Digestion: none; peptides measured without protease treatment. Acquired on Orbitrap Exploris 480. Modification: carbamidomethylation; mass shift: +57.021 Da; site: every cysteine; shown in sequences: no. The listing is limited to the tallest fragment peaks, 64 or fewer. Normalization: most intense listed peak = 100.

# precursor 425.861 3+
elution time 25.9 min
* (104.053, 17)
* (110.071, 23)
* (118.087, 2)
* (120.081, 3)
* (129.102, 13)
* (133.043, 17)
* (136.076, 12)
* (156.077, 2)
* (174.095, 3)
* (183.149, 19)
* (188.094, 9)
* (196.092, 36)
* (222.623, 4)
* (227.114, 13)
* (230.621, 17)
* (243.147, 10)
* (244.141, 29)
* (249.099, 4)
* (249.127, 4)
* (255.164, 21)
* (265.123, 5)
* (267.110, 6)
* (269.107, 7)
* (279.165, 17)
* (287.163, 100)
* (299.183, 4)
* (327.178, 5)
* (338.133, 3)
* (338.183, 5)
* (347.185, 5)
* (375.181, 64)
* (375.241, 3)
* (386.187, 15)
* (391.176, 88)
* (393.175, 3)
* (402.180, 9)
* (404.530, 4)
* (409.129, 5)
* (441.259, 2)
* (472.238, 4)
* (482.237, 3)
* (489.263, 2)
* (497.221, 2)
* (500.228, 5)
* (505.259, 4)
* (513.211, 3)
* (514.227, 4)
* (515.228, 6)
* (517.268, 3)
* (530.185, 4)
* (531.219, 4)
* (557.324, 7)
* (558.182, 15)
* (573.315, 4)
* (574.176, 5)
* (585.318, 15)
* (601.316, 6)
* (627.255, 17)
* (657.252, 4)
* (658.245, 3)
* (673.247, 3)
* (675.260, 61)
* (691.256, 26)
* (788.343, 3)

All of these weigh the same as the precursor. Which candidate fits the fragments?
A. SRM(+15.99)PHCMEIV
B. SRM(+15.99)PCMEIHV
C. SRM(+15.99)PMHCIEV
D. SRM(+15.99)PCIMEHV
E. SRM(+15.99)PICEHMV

Answer: E

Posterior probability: 0.98
Assignments:
391.176,b3
675.260,y5
196.092,b3^2
244.141,b2
110.071,imm H
133.043,imm C(cam)
104.053,imm M
558.182,internal CEHM
386.187,y3
227.114,b2-17
601.316,b5
515.228,y4
327.178,b3-64
249.127,y2
514.227,b8^2
657.252,y5-18
404.530,prec-64^3
573.315,a5
338.133,y5^2
788.343,y6
497.221,y4-18
118.087,y1